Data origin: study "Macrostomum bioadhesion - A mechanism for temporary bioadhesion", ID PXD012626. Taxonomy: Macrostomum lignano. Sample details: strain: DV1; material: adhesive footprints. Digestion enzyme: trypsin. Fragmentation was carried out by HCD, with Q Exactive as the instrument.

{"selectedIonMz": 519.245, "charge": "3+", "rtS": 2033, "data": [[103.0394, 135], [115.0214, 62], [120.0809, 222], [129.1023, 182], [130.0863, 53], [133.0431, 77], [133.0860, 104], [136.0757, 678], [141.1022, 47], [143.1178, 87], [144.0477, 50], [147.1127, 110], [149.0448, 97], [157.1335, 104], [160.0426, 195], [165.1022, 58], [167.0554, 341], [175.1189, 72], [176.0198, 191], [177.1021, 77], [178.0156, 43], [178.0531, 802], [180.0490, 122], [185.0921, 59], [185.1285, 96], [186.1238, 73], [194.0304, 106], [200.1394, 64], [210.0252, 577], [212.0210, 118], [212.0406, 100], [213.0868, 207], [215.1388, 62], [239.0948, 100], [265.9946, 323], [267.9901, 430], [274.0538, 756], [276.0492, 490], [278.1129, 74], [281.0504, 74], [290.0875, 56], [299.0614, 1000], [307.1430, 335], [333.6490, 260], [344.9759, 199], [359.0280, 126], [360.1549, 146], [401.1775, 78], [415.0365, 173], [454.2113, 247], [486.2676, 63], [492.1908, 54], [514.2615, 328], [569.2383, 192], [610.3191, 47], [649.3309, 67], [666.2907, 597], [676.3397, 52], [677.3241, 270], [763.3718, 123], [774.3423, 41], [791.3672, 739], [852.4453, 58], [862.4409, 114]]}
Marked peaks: 147.1127 y1 +K, 307.1430 y2 +C(cam), 454.2113 y3 +F, 569.2383 y4 +D, 666.2907 y5 +P, 333.6490 y5^2, 401.1775 b3 +DRE, 514.2615 b4 +L, 677.3241 b5 +Y, 791.3672 b6 +N, 129.1023 y1-H2O, 130.0863 y1-NH3, 774.3423 b6-NH3, 486.2676 a4, 649.3309 a5, 763.3718 a6, 360.1549 int. PDF, 120.0809 imm(F), 133.0431 imm(C(cam)), 136.0757 imm(Y)
Possible identities:
#1 DRELYNVPDFC(cam)K (0.99)
PTMs: carbamidomethylation on C11
Calculated monoisotopic mass: 1554.7137 Da
Matched intensity: 37%